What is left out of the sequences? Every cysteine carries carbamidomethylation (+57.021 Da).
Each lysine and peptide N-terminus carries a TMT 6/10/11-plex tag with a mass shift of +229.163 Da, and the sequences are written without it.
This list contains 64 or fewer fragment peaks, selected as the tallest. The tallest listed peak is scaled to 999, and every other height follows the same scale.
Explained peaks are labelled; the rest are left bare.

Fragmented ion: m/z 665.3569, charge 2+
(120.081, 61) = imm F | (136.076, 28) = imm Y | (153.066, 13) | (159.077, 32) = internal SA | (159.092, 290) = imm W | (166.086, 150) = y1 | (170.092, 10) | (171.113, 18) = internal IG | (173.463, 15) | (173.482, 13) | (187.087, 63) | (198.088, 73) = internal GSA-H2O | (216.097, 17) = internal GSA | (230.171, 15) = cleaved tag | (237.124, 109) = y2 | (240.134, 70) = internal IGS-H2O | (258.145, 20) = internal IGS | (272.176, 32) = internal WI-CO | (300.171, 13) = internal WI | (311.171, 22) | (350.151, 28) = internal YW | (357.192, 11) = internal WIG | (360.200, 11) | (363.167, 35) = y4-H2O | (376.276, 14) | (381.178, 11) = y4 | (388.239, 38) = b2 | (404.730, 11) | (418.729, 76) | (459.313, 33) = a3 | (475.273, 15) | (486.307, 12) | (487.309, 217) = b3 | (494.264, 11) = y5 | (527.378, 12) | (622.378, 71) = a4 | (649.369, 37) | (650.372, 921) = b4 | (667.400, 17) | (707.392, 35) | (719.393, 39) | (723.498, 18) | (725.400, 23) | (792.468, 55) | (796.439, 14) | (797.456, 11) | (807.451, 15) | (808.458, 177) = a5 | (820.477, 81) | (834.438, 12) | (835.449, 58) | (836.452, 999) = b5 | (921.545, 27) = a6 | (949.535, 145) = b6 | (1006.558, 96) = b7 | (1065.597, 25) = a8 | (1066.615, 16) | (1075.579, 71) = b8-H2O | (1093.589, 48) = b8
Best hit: GTVYWIGSAF, very high
Modifications: only the fixed ones
Formula: C62[13C]4H93N12[15N]O16
Precursor mass error: +1.9 ppm
Cleavages seen: 8 of 9
Species: Chlamydomonas reinhardtii
Precursor neutral mass: 1328.699 Da
Cleavage: one end was not made by the enzyme
Order not fixed by the main ion series: G1-T2

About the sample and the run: Species of origin: Chlamydomonas reinhardtii. Sample details: material: extracellular vesicles from culture medium. Enzymatic digestion was performed using trypsin. Mass spectrometer: Orbitrap Fusion. Fragmentation method: HCD.